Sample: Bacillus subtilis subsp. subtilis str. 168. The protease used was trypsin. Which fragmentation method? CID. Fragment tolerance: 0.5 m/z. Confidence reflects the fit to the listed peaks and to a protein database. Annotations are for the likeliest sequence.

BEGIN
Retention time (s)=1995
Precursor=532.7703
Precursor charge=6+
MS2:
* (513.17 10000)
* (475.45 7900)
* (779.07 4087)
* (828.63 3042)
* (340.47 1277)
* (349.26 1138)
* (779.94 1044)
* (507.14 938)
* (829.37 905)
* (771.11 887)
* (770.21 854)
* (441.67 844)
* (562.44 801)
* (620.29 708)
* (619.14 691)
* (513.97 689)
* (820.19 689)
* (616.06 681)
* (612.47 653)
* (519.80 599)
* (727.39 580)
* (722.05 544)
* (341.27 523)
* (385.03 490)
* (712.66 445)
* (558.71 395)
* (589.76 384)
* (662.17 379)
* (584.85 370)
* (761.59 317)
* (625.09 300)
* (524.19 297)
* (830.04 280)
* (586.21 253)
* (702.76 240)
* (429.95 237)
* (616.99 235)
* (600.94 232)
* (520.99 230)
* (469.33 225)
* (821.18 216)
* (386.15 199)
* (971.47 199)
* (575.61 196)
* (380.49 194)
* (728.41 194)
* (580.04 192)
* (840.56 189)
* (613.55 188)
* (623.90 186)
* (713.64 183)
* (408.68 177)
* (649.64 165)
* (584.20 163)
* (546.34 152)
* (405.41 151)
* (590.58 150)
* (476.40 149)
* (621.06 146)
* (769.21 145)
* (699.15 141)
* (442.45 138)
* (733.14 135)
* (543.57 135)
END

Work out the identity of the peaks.
349.26 [y5++] | 507.14 [y13-H2O+++] | 513.17 [y13+++] | 770.21 [b13-H2O++ or b13-NH3++] | 779.07 [b13++ or y20+++] | 828.63 [b14++]

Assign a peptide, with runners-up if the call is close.
TFHPDMEIKVEDNVLTVARPSDQKEHR
Chance of being right: 99%
Could also be: n/a

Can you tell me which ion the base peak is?
It is y13+++ at m/z 513.17: the last 13 residues (LTVARPSDQKEHR), charge 3+.

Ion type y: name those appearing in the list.
y5 and y13.

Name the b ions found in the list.
b14.